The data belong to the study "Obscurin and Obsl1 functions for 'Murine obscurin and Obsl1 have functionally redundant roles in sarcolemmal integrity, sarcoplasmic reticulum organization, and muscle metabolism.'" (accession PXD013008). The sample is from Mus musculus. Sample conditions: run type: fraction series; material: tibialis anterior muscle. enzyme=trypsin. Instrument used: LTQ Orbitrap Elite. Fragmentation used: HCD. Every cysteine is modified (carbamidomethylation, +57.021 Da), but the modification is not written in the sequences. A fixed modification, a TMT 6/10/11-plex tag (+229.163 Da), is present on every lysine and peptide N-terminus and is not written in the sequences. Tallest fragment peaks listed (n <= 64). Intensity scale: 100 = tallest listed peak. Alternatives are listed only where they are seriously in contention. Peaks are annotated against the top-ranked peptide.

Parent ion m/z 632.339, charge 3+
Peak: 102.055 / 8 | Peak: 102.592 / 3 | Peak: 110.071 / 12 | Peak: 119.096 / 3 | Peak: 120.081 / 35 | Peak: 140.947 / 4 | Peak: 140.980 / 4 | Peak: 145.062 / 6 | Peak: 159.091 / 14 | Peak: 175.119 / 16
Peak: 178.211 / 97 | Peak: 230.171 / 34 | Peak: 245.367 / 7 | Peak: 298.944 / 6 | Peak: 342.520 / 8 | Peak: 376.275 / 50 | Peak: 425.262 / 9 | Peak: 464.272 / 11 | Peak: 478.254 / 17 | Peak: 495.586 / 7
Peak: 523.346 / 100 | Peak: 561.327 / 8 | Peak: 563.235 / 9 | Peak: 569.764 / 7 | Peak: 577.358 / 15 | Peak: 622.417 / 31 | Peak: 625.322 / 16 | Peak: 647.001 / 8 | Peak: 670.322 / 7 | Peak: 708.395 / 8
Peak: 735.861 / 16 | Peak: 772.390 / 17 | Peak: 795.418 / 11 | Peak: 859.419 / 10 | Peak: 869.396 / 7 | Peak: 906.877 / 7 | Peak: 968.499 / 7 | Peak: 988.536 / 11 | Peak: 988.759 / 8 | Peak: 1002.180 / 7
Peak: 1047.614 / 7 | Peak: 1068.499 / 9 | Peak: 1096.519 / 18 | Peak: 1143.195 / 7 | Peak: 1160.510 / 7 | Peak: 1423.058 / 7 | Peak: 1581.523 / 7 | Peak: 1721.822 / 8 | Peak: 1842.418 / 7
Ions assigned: 376.28 -> y1 +K; 523.35 -> y2 +F; 622.42 -> y3 +V; 478.25 -> b2 +M[Oxidation]T; 625.32 -> b3 +F; 772.39 -> b4 +F; 859.42 -> b5 +S; 1160.51 -> b8 +DGE; 561.33 -> b3-CH4SO; 708.40 -> b4-CH4SO; 1096.52 -> b8-CH4SO; 102.06 -> imm(E); 120.08 -> imm(F); 230.17 -> whole tag
Candidate: M[Oxidation]TFFSDGELVFK
Probability: 99%
Intensity explained: 48%
Backbone bonds with an ion: 8 of 11
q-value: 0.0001
Species: Mus musculus
Precursor neutral mass: 1893.995 Da
Residues whose order the peaks leave open: M1-T2, D6-E8